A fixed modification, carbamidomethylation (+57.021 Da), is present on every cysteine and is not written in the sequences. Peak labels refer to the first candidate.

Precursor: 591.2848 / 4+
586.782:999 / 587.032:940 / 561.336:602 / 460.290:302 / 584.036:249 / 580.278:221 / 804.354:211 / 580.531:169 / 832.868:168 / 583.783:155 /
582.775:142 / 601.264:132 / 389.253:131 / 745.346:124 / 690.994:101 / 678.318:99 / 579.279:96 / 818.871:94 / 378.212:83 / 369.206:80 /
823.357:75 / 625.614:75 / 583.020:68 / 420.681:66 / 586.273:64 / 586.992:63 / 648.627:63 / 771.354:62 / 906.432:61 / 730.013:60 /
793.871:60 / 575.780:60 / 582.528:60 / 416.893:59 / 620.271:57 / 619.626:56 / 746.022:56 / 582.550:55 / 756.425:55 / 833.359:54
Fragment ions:
389.253 → y3 +LTR
460.290 → y4 +A
561.336 → y5 +T
378.212 → y7^2+ +GH
690.994 → y20^3+
745.346 → y21^3+ +Y
678.318 → b6
804.354 → b15^2+
832.868 → b16^2+ +G
601.264 → b17^3+ +H
730.013 → b21^3+
369.206 → y7-H2O^2+
586.782 → precursor-H2O^4+
587.032 → precursor-NH3^4+
Best candidate: KYSQGNVSAVGVTYDGHTALTR with a calcium ion in place of two protons (+37.947 Da); the site is not settled - uncertain

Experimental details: The digest was prepared with trypsin. The spectra were recorded on timsTOF Pro.